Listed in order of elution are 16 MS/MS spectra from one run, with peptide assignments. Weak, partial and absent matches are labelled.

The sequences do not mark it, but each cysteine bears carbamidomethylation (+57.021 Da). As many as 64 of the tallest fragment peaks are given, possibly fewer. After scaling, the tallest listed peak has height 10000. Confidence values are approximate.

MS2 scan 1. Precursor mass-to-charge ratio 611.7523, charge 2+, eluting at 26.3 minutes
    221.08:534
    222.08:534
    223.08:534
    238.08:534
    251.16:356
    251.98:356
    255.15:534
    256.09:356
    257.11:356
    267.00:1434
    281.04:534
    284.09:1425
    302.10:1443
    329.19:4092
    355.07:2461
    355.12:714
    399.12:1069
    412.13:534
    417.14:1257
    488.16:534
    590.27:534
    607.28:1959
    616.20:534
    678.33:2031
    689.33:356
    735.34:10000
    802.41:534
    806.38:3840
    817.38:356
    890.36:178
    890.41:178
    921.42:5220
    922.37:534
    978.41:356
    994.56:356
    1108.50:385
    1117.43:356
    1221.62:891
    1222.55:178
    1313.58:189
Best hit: DGEDAGAYDGPR (99%)
Chemical formula: C49H71N15O22 | Calculated monoisotopic mass: 1221.4898 Da | Error: +0.2 ppm | Precursor neutral mass: 1221.490 Da
Fragment matches: 255.15 -> y2-NH3, 302.10 -> b3, 329.19 -> y3, 399.12 -> b4-H2O, 488.16 -> b5, 590.27 -> y5-NH3, 607.28 -> y5, 678.33 -> y6, 735.34 -> y7, 806.38 -> y8, 921.42 -> y9

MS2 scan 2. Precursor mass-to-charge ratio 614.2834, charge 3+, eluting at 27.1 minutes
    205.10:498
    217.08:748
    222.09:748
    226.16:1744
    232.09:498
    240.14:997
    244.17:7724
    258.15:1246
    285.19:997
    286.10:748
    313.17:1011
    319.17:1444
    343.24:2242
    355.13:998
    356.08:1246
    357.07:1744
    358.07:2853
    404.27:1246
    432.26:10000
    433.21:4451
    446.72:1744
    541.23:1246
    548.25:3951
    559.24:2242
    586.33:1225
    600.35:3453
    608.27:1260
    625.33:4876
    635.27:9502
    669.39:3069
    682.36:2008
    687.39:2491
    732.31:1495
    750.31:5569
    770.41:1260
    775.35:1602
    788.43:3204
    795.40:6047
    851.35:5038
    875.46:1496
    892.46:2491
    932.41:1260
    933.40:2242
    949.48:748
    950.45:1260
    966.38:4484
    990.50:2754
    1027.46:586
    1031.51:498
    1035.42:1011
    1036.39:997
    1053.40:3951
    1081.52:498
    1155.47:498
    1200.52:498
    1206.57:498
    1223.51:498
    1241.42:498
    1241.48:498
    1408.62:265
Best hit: KGFVPASTSDTDSDNSGR (99%)
Chemical formula: C74H117N23O32 | Calculated monoisotopic mass: 1839.8235 Da | Error: +2.6 ppm | Precursor neutral mass: 1839.828 Da
Fragment matches: 205.10 -> internal GF, 319.17 -> y3, 432.26 -> b4, 433.21 -> y4, 548.25 -> y5, 600.35 -> b6, 608.27 -> precursor-H2O^3+, 635.27 -> y6, 687.39 -> b7, 750.31 -> y7, 770.41 -> b8-H2O, 788.43 -> b8, 851.35 -> y8, 875.46 -> b9, 966.38 -> y9, 990.50 -> b10, 1036.39 -> y10-NH3, 1053.40 -> y10, 1206.57 -> b12, 1241.48 -> y12, 1408.62 -> b14

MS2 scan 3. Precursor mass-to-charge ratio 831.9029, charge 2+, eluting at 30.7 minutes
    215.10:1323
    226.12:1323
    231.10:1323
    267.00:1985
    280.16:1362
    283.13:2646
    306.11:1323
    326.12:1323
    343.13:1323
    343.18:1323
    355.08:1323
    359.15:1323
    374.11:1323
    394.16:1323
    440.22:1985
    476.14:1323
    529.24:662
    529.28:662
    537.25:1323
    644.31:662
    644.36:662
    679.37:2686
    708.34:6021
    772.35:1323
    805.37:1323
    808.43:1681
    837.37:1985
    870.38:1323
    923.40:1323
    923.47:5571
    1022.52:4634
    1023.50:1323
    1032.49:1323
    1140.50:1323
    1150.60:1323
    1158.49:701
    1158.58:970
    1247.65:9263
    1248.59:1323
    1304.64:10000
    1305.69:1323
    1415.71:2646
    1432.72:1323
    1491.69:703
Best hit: TEQGPQVDEEQFKK (90%)
Chemical formula: C71H111N19O27 | Calculated monoisotopic mass: 1661.7897 Da | Error: +0.9 ppm | Precursor neutral mass: 1661.791 Da
Fragment matches: 226.12 -> internal PQ, 231.10 -> b2, 359.15 -> b3, 440.22 -> internal PQVD, 644.31 -> y11-NH3^2+, 679.37 -> y5, 708.34 -> y12-NH3^2+, 808.43 -> y6, 837.37 -> b8-H2O, 1022.52 -> y8, 1247.65 -> y10, 1304.64 -> y11, 1432.72 -> y12

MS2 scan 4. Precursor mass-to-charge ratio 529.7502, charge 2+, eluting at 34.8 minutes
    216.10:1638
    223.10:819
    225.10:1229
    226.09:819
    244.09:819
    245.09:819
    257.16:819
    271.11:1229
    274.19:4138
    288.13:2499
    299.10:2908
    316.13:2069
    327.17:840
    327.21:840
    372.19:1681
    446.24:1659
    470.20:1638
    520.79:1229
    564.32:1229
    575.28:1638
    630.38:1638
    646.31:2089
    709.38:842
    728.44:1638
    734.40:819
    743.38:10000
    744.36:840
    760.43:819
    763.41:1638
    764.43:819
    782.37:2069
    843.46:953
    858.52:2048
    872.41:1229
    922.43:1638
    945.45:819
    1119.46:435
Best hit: WEPAEGDVR (99%)
Chemical formula: C46H67N13O16 | Calculated monoisotopic mass: 1057.4829 Da | Error: +2.8 ppm | Precursor neutral mass: 1057.486 Da
Fragment matches: 257.16 -> y2-NH3, 274.19 -> y2, 288.13 -> a2, 316.13 -> b2, 372.19 -> y7^2+, 446.24 -> y4, 575.28 -> y5, 646.31 -> y6, 743.38 -> y7, 872.41 -> y8

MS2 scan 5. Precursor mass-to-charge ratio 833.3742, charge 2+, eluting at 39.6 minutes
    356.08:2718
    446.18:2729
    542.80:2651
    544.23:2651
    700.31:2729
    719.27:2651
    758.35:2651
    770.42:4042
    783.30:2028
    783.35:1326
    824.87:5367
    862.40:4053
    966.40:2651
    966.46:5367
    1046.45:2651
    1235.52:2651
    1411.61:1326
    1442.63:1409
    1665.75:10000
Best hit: [Gln->pyro-Glu]-QYRPGDHAGFEYSR (60%); or another sequence or form (40%)
Precursor neutral mass: 1664.734 Da
Fragment matches: 446.18 -> b8-NH3^2+, 700.31 -> b6, 758.35 -> y6, 824.87 -> precursor-NH3^2+, 966.46 -> y8, 1235.52 -> y11, 1665.75 -> precursor

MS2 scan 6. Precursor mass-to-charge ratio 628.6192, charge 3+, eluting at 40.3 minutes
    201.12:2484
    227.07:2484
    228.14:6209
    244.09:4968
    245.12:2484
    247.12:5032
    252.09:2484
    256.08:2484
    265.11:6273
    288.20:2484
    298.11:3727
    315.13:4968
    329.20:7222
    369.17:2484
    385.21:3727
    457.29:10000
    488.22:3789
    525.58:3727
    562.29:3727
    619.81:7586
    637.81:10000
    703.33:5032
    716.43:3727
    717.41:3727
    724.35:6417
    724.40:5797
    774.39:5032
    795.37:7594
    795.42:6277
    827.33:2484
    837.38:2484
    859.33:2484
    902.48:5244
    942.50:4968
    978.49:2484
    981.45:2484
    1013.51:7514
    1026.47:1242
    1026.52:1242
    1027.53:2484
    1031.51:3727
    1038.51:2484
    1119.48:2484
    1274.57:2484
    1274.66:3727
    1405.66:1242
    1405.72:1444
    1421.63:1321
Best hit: EYWMDQEGEMKPGRK (90%)
Chemical formula: C81H122N22O26S2 | Calculated monoisotopic mass: 1882.8342 Da | Error: +0.8 ppm | Precursor neutral mass: 1882.836 Da
Fragment matches: 265.11 -> a2, 457.29 -> y4, 637.81 -> y11^2+, 703.33 -> y12^2+, 716.43 -> y6, 902.48 -> y8, 1013.51 -> y9-H2O, 1031.51 -> y9, 1405.66 -> y12

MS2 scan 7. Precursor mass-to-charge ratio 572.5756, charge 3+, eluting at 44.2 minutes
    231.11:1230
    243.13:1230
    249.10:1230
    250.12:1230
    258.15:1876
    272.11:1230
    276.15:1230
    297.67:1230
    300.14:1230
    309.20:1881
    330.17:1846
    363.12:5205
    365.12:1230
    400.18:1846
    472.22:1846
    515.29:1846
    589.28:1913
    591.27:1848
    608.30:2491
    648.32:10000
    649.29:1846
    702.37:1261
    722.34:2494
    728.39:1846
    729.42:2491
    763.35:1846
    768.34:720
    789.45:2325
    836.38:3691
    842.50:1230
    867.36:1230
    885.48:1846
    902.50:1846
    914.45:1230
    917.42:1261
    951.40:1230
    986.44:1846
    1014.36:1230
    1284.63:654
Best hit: MCAVETGMNNNAFEK (90%)
Chemical formula: C69H110N20O25S3 | Calculated monoisotopic mass: 1714.7113 Da | Error: -3.7 ppm | Precursor neutral mass: 1714.705 Da
Fragment matches: 363.12 -> b3, 591.27 -> y5-NH3, 608.30 -> y5, 722.34 -> y6, 836.38 -> y7

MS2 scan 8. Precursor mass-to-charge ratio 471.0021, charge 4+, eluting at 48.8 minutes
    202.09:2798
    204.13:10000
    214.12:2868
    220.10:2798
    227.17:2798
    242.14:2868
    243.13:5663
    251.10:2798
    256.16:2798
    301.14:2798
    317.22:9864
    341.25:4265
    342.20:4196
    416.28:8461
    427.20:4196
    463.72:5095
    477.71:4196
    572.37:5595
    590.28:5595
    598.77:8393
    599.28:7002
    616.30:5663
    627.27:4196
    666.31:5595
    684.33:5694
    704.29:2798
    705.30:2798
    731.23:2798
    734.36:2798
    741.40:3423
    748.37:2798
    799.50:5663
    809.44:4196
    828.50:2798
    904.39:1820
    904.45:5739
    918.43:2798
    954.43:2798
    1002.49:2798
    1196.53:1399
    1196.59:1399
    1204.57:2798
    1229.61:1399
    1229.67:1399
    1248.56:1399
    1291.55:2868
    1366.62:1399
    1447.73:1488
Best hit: YSNSVHHEIELGVVIGK (90%)
Chemical formula: C84H133N23O26 | Calculated monoisotopic mass: 1879.9792 Da | Error: +0.0 ppm | Precursor neutral mass: 1879.979 Da
Fragment matches: 204.13 -> y2, 256.16 -> internal GVV, 317.22 -> y3, 416.28 -> y4, 477.71 -> b8^2+, 572.37 -> y6, 598.77 -> b10^2+, 1196.53 -> b10, 1366.62 -> b12

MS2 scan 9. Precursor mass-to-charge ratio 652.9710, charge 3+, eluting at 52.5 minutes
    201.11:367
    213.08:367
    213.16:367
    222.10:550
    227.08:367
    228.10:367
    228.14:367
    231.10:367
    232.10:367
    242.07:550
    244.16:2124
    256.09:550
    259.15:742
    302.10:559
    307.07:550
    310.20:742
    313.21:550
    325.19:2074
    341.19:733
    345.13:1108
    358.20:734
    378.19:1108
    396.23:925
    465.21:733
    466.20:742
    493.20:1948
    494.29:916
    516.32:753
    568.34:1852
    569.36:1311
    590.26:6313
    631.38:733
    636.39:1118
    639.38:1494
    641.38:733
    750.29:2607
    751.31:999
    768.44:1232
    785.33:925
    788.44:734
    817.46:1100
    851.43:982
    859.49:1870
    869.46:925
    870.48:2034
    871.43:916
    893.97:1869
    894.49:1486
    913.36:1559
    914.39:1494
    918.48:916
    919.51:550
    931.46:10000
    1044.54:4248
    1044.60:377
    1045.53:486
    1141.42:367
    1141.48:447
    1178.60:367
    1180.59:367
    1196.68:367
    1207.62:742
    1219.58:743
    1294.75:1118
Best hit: RFVINGEDIYCPDCAK (90%)
Chemical formula: C84H129N23O27S2 | Calculated monoisotopic mass: 1955.8870 Da | Error: +2.1 ppm | Precursor neutral mass: 1955.891 Da
Fragment matches: 302.10 -> internal GED, 516.32 -> b4, 590.26 -> y5, 750.29 -> y6, 913.36 -> y7, 931.46 -> b8, 1044.54 -> b9, 1141.48 -> y9, 1207.62 -> b10

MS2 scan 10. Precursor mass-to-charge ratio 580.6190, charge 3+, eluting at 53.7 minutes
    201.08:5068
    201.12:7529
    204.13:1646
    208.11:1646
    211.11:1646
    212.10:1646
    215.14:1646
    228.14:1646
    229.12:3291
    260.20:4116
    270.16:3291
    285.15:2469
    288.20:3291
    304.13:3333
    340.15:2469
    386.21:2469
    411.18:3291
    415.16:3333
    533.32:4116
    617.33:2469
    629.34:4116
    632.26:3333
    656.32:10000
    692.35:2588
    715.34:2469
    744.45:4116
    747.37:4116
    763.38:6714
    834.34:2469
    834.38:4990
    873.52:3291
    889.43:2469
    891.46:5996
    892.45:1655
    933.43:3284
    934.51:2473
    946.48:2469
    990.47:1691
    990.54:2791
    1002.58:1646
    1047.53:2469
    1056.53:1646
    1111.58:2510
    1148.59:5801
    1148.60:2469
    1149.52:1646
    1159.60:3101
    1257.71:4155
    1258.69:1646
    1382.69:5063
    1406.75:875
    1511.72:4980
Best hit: EVEAYSAVKDDSWLK (99%)
Chemical formula: C78H118N18O27 | Calculated monoisotopic mass: 1738.8414 Da | Error: -3.6 ppm | Precursor neutral mass: 1738.835 Da
Fragment matches: 201.12 -> a2, 211.11 -> b2-H2O, 229.12 -> b2, 260.20 -> y2, 340.15 -> b3-H2O, 411.18 -> b4-H2O, 533.32 -> y4, 656.32 -> y11^2+, 747.37 -> y13-H2O^2+, 891.46 -> y7, 1148.59 -> y10, 1382.69 -> y12, 1511.72 -> y13

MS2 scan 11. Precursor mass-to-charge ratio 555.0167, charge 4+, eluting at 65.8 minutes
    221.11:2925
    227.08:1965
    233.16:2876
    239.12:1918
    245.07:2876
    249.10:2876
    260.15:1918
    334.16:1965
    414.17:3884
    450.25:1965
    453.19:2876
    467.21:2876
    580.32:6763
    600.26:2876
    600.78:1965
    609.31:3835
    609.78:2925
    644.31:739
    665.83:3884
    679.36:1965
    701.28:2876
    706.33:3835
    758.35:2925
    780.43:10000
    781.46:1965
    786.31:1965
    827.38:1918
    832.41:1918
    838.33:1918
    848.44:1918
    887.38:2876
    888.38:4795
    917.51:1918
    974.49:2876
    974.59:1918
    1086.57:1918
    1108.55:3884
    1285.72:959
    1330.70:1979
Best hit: TWEHFWLNEGHTVYLER (90%)
Chemical formula: C104H141N27O28 | Calculated monoisotopic mass: 2216.0439 Da | Error: -2.8 ppm | Precursor neutral mass: 2216.038 Da
Fragment matches: 260.15 -> a2, 450.25 -> y7-H2O^2+, 453.19 -> internal WEH, 580.32 -> y4, 600.78 -> y10-NH3^2+, 609.31 -> y10^2+, 665.83 -> y11^2+, 780.43 -> y6, 832.41 -> y13^2+, 887.38 -> b6, 917.51 -> y7, 1330.70 -> y11

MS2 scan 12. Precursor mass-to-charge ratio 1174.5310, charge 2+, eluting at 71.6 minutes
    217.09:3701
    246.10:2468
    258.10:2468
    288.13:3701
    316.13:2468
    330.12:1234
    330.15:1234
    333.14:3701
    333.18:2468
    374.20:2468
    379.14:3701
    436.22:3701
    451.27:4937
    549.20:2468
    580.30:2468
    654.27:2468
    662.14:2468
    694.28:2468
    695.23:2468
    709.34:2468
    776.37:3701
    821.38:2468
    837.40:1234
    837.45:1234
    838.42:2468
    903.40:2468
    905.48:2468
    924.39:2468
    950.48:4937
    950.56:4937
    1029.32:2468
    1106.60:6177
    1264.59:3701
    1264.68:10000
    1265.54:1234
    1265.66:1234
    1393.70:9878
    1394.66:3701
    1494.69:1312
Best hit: NAFACFDEEGTGVIQEEYLR (90%)
Chemical formula: C102H150N26O36S | Calculated monoisotopic mass: 2347.0427 Da | Error: +2.0 ppm | Precursor neutral mass: 2347.047 Da
Fragment matches: 316.13 -> b3-NH3, 379.14 -> internal FAC, 451.27 -> y3, 709.34 -> y5, 837.40 -> y6, 950.48 -> y7, 1106.60 -> y9, 1264.68 -> y11, 1393.70 -> y12

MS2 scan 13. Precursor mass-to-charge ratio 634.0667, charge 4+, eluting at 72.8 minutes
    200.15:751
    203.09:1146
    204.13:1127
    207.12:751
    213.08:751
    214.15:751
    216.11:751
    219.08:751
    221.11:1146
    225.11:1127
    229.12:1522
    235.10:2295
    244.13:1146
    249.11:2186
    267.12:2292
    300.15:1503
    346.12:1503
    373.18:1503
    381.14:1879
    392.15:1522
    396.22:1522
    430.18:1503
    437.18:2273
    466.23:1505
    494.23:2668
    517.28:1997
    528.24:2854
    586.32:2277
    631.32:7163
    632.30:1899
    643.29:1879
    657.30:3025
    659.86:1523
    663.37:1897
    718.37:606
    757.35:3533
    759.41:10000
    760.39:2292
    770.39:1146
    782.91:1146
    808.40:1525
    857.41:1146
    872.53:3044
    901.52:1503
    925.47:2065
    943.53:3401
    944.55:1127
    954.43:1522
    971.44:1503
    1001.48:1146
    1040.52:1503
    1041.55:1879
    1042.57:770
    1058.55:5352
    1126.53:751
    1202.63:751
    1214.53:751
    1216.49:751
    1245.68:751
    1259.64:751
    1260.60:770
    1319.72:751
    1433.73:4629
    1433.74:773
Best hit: LNEHYVNTEDFLDAIKNNLDR (99%)
Chemical formula: C110H169N31O38 | Calculated monoisotopic mass: 2532.2245 Da | Error: +5.2 ppm | Precursor neutral mass: 2532.238 Da
Fragment matches: 346.12 -> internal TED, 494.23 -> b4, 517.28 -> y4, 586.32 -> y10^2+, 631.32 -> y5, 657.30 -> b5, 659.86 -> y11^2+, 759.41 -> y6, 943.53 -> y8, 954.43 -> b8-NH3, 971.44 -> b8, 1041.55 -> y9-NH3, 1058.55 -> y9, 1433.74 -> y12

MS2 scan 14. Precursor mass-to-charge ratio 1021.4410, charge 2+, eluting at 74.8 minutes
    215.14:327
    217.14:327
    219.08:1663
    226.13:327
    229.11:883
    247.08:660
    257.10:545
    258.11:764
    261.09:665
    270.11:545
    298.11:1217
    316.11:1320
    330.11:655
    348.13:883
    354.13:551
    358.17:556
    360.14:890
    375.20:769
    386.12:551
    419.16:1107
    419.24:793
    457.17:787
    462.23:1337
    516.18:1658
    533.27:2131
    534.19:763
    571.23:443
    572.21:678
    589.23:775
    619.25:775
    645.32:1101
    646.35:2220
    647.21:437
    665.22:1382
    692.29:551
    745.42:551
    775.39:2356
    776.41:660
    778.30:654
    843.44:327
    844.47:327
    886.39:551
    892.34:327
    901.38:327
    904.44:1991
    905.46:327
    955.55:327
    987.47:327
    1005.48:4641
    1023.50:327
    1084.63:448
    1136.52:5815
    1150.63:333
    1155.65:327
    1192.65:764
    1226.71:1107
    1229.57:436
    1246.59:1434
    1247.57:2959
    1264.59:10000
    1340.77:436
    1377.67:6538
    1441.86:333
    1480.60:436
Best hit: SMEADMIQMTEELASAER (99%)
Chemical formula: C81H136N22O33S3 | Calculated monoisotopic mass: 2040.8802 Da | Error: -6.3 ppm | Precursor neutral mass: 2040.867 Da
Fragment matches: 219.08 -> b2, 261.09 -> internal ME, 316.11 -> internal EAD, 330.11 -> b3-H2O, 358.17 -> y3-NH3, 375.20 -> y3, 419.16 -> b4, 462.23 -> y4, 516.18 -> b5-H2O, 533.27 -> y5, 534.19 -> b5, 646.35 -> y6, 647.21 -> b6-H2O, 665.22 -> b6, 775.39 -> y7, 778.30 -> b7, 904.44 -> y8, 987.47 -> y9-H2O, 1005.48 -> y9, 1136.52 -> y10, 1246.59 -> y11-H2O, 1247.57 -> y11-NH3, 1264.59 -> y11, 1377.67 -> y12

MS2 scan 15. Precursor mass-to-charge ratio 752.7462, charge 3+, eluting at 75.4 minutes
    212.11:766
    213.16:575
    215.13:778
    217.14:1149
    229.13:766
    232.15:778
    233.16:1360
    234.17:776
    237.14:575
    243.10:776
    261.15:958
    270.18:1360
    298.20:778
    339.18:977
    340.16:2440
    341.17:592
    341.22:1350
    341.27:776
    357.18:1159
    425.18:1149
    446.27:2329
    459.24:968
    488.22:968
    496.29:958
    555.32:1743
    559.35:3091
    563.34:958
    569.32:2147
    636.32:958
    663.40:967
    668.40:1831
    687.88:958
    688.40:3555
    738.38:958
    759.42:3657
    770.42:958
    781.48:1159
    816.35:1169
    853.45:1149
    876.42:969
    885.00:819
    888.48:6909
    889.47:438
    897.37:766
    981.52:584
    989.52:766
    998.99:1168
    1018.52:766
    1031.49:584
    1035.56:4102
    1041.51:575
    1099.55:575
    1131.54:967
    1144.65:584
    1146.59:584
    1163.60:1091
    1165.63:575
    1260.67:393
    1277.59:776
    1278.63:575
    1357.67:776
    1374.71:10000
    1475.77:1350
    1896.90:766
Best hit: VVAVADILTPNQFEAELLTGR (99%)
Chemical formula: C101H166N26O32 | Calculated monoisotopic mass: 2255.2161 Da | Error: +0.3 ppm | Precursor neutral mass: 2255.217 Da
Fragment matches: 215.13 -> y4-NH3^2+, 270.18 -> b3, 340.16 -> internal PNQ, 341.22 -> internal VAVA, 446.27 -> y4, 555.32 -> b6, 559.35 -> y5, 668.40 -> b7, 688.40 -> y6, 738.38 -> y13^2+, 759.42 -> y7, 781.48 -> b8, 888.48 -> y8, 1018.52 -> y9-NH3, 1035.56 -> y9, 1146.59 -> y10-NH3, 1163.60 -> y10, 1357.67 -> y12-NH3, 1374.71 -> y12, 1475.77 -> y13

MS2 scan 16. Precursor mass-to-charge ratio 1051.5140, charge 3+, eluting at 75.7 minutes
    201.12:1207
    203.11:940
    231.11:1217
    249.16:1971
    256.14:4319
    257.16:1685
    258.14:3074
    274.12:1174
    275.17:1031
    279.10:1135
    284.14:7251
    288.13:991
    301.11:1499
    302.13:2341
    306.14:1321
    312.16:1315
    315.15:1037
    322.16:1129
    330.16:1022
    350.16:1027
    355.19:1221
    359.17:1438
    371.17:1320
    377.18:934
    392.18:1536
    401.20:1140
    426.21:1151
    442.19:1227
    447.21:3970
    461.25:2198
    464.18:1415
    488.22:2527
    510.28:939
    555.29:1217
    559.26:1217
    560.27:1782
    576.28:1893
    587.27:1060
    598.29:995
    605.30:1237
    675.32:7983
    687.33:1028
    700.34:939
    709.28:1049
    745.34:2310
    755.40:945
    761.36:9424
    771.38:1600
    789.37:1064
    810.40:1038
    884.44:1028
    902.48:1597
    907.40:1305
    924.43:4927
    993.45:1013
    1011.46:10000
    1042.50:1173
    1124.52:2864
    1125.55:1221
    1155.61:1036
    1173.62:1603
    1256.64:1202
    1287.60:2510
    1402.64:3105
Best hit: VTEAGFTTILSAPWYLDYISYGQDWQK (99%)
Chemical formula: C149H210N32O44 | Calculated monoisotopic mass: 3151.5179 Da | Error: +0.7 ppm | Precursor neutral mass: 3151.520 Da
Fragment matches: 201.12 -> b2, 256.14 -> internal PW-CO, 258.14 -> y2-NH3, 275.17 -> y2, 284.14 -> internal PW, 288.13 -> internal GFT-H2O, 301.11 -> internal GQD, 306.14 -> internal GFT, 312.16 -> b3-H2O, 315.15 -> internal WQ, 330.16 -> b3, 377.18 -> internal AGFT, 392.18 -> internal YLD, 401.20 -> b4, 447.21 -> internal PWY, 461.25 -> y3, 559.26 -> y4-NH3, 576.28 -> y4, 605.30 -> b6, 675.32 -> internal PWYLD, 761.36 -> y6, 789.37 -> b8-H2O, 902.48 -> b9-H2O, 907.40 -> y7-NH3, 924.43 -> y7, 993.45 -> y8-H2O, 1011.46 -> y8, 1124.52 -> y9, 1173.62 -> b12-H2O, 1287.60 -> y10, 1402.64 -> y11

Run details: The biological source of the sample is Oncorhynchus mykiss. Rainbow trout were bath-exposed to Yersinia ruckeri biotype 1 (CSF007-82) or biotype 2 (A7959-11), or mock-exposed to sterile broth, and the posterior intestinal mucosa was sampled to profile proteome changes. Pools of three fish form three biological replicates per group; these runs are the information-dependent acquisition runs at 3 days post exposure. Posterior intestinal mucosa scraped, pooled from 3 fish, lysed in urea/thiourea/CHAPS buffer, FASP digestion with trypsin/Lys-C, iRT peptides spiked; microflow C18 LC on TripleTOF 5600+, information-dependent acquisition (Top-40) for library, SWATH for quantification. Conditions of this sample: material: posterior intestinal mucosa; treatment: Yersinia ruckeri biotype 1 (CSF007-82) bath exposure; time: 3 days post exposure; extract: FASP tryptic digest. The protease used was trypsin. Mass spectrometer used: TripleTOF 5600.